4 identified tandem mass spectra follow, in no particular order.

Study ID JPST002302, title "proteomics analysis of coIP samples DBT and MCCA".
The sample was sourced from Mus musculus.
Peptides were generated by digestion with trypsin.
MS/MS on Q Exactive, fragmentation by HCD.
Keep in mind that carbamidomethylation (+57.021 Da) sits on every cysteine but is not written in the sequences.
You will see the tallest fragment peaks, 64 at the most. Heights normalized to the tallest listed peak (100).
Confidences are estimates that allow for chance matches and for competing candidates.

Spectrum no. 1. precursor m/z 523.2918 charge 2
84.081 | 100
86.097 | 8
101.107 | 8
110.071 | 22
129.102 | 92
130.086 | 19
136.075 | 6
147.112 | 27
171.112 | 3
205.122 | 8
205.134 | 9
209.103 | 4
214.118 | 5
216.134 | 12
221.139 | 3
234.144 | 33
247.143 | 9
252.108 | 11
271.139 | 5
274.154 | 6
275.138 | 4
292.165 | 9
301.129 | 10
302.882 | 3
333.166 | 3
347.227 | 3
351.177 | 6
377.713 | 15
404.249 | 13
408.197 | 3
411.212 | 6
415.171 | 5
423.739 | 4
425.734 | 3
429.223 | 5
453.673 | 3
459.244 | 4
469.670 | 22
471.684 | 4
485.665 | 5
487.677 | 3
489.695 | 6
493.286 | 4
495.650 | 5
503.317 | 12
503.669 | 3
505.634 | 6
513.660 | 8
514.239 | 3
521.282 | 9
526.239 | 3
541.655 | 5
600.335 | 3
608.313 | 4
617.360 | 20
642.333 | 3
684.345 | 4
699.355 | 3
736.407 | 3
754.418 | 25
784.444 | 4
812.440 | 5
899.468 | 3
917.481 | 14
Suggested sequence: KYHNVGLSK
Probability: 99%
Other possibilities: none found
Share of listed intensity explained: 80% | Backbone bonds with an ion: 8 of 8 | From protein: Heterogeneous nuclear ribonucleoprotein D0 (Hnrnpd, Q60668) | Precursor neutral mass: 1044.569 Da
Ions assigned: 147.112 -> y1; 234.144 -> y2; 347.227 -> y3; 404.249 -> y4; 503.317 -> y5; 617.360 -> y6; 754.418 -> y7; 377.713 -> y7 2+; 917.481 -> y8; 459.244 -> y8 2+; 292.165 -> b2; 429.223 -> b3; 642.333 -> b5; 699.355 -> b6; 812.440 -> b7; 899.468 -> b8; 129.102 -> y1-H2O; 130.086 -> y1-NH3; 216.134 -> y2-H2O; 600.335 -> y6-NH3; 736.407 -> y7-H2O; 274.154 -> b2-H2O; 275.138 -> b2-NH3; 411.212 -> b3-H2O; 526.239 -> b4-NH3; 101.107 -> a1; 784.444 -> a7; 171.112 -> internal-GL; 214.118 -> internal-NV; 252.108 -> internal-HN; 271.139 -> internal-NVG; 301.129 -> internal-YH; 351.177 -> internal-HNV; 408.197 -> internal-HNVG; 415.171 -> internal-YHN; 514.239 -> internal-YHNV; 84.081 -> immonium K-NH3; 86.097 -> immonium L/I; 110.071 -> immonium H; 136.075 -> immonium Y

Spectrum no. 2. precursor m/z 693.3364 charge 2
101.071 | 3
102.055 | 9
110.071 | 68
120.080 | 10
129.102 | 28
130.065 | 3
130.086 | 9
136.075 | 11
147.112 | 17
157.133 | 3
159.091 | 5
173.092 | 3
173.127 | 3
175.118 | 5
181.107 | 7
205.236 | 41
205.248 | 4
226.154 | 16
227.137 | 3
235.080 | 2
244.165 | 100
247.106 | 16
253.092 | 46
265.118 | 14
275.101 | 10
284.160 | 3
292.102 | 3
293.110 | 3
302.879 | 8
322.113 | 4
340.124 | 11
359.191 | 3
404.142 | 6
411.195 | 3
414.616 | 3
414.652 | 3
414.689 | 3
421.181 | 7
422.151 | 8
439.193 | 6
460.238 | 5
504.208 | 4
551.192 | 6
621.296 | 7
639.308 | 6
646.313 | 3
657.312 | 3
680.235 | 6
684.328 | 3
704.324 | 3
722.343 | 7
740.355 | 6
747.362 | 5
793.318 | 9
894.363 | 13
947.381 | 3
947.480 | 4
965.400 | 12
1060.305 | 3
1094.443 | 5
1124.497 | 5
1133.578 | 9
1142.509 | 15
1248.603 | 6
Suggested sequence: HDSVSLTWTDPK
Probability: 99%
Other possibilities: none found
Share of listed intensity explained: 63% | Backbone bonds with an ion: 10 of 11 | From protein: Titin (Ttn, A2ASS6) | Precursor neutral mass: 1384.658 Da
Ions assigned: 147.112 -> y1; 244.165 -> y2; 359.191 -> y3; 460.238 -> y4; 646.313 -> y5; 747.362 -> y6; 947.480 -> y8; 1133.578 -> y10; 1248.603 -> y11; 253.092 -> b2; 340.124 -> b3; 439.193 -> b4; 639.308 -> b6; 740.355 -> b7; 1142.509 -> b10; 129.102 -> y1-H2O; 130.086 -> y1-NH3; 226.154 -> y2-H2O; 227.137 -> y2-NH3; 235.080 -> b2-H2O; 322.113 -> b3-H2O; 421.181 -> b4-H2O; 621.296 -> b6-H2O; 722.343 -> b7-H2O; 1124.497 -> b10-H2O; 411.195 -> a4; 684.328 -> p-H2O 2+; 504.208 -> internal-TWTD; 110.071 -> immonium H; 159.091 -> immonium W

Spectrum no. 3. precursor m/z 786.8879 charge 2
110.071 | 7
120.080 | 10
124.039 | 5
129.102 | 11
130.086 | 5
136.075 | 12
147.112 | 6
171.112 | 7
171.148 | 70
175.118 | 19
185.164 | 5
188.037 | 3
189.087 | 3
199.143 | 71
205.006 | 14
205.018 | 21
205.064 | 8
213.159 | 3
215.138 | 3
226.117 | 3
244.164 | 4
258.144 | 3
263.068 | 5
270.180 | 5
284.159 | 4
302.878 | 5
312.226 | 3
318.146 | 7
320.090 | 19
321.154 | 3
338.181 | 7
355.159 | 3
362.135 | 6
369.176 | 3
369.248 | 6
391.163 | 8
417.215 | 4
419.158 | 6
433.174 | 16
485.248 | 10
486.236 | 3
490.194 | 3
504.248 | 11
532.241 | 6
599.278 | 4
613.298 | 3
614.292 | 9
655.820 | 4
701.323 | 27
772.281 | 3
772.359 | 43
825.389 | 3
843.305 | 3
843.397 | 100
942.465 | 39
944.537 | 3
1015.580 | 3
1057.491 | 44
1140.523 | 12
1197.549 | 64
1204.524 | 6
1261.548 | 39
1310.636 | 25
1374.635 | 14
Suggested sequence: VVIGM[Oxidation]DVAASEFYR
Probability: 99%
Other possibilities: none found
Share of listed intensity explained: 83% | Backbone bonds with an ion: 12 of 13 | Precursor neutral mass: 1571.761 Da
Ions assigned: 175.118 -> y1; 338.181 -> y2; 485.248 -> y3; 614.292 -> y4; 701.323 -> y5; 772.359 -> y6; 843.397 -> y7; 942.465 -> y8; 1057.491 -> y9; 1204.524 -> y10; 1261.548 -> y11; 1374.635 -> y12; 199.143 -> b2; 312.226 -> b3; 369.248 -> b4; 321.154 -> y2-NH3; 825.389 -> y7-H2O; 1140.523 -> y10-CH4SO; 1197.549 -> y11-CH4SO; 1310.636 -> y12-CH4SO; 613.298 -> b6-H2O; 171.148 -> a2; 171.112 -> internal-IG; 185.164 -> internal-VI-CO; 205.064 -> internal-GM[Oxidation]; 213.159 -> internal-VI; 263.068 -> internal-M[Oxidation]D; 270.180 -> internal-VIG; 318.146 -> internal-IGM[Oxidation]; 320.090 -> internal-GM[Oxidation]D; 362.135 -> internal-M[Oxidation]DV; 417.215 -> internal-VIGM[Oxidation]; 419.158 -> internal-GM[Oxidation]DV; 433.174 -> internal-IGM[Oxidation]D; 120.080 -> immonium F; 136.075 -> immonium Y

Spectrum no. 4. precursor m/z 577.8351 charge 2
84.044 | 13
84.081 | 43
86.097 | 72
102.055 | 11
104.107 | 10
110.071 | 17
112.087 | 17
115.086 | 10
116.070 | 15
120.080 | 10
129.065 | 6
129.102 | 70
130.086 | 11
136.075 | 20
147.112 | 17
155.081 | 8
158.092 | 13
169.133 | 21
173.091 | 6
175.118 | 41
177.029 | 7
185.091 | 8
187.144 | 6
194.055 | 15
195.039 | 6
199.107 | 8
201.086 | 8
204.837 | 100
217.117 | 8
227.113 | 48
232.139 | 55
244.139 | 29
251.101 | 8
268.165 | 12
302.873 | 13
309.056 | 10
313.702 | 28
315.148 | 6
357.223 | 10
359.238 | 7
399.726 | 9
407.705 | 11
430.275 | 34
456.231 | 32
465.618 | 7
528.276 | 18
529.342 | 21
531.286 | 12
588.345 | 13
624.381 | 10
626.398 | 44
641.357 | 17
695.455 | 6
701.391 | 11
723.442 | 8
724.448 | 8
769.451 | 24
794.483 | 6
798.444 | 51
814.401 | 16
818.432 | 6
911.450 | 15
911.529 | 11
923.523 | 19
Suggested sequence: SRLPGIVAEGR
Probability: 99%
Other possibilities: none found
Share of listed intensity explained: 38% | Backbone bonds with an ion: 8 of 10 | From protein: Antithrombin-III (SERPINC1, P41361) | Precursor neutral mass: 1153.656 Da
Ions assigned: 175.118 -> y1; 232.139 -> y2; 531.286 -> y5; 701.391 -> y7; 798.444 -> y8; 399.726 -> y8 2+; 911.529 -> y9; 244.139 -> b2; 357.223 -> b3; 624.381 -> b6; 723.442 -> b7; 794.483 -> b8; 923.523 -> b9; 158.092 -> y1-NH3; 227.113 -> b2-NH3; 695.455 -> a7; 268.165 -> internal-LPG; 84.044 -> immonium E-H2O; 86.097 -> immonium L/I; 102.055 -> immonium E; 112.087 -> immonium R-NH3